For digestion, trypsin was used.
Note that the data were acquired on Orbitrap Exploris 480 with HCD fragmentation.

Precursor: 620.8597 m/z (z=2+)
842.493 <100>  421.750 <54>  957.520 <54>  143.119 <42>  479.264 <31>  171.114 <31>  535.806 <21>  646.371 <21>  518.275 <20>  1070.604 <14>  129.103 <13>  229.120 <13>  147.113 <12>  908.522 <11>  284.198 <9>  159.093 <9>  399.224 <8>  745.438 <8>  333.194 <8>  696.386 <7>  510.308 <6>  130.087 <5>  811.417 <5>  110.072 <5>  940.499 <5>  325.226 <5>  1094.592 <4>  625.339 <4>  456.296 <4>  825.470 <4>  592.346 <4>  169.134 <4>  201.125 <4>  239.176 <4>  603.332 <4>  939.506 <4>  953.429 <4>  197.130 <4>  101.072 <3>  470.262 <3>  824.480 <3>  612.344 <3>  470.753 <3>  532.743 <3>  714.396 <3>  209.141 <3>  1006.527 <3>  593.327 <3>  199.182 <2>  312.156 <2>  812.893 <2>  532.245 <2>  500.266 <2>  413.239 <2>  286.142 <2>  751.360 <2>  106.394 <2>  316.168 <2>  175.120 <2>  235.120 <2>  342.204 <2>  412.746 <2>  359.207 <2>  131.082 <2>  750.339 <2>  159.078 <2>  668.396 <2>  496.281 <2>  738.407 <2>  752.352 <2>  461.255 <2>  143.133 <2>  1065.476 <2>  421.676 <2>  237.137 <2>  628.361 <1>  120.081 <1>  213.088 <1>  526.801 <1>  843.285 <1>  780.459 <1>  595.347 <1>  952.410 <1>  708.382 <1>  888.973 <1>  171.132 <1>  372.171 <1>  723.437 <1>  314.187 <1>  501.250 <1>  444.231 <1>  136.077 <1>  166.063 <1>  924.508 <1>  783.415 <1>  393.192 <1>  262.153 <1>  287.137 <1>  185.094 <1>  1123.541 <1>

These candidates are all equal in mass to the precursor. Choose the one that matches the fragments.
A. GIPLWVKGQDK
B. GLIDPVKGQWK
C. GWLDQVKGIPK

Candidate B, GLIDPVKGQWK. b and y ion matches: 6 for A, 21 for B and 3 for C.

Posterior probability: 0.99
Fragment annotation: 842.493: y7; 421.750: y7++; 957.520: y8; 143.119: a2; 479.264: y8++; 171.114: b2; 535.806: y9++; 646.371: y5; 518.275: y4; 1070.604: y9; 129.103: y1-H2O; 229.120: internal ID; 147.113: y1; 908.522: b9; 284.198: b3; 159.093: immonium W; 399.224: b4; 745.438: y6; 333.194: y2; 696.386: internal PVKGQW; 510.308: internal PVKGQ; 130.087: y1-NH3; 940.499: y8-NH3; 325.226: internal PVK; 825.470: y7-NH3; 592.346: y10++; 169.134: internal PV-CO; 201.125: internal ID-CO; 939.506: y8-H2O; 197.130: internal PV; 101.072: immonium Q; 470.262: y8-H2O++; 612.344: prec-NH3++; 470.753: y8-NH3++; 312.156: internal DPV; 500.266: y4-H2O; 413.239: y7-NH3++; 316.168: y2-NH3; 342.204: internal LID; 496.281: b5; 461.255: y3; 213.088: internal DP; 526.801: y9-H2O++; 780.459: b8; 595.347: b6; 372.171: internal GQW; 723.437: b7; 501.250: y4-NH3; 444.231: y3-NH3; 185.094: internal DP-CO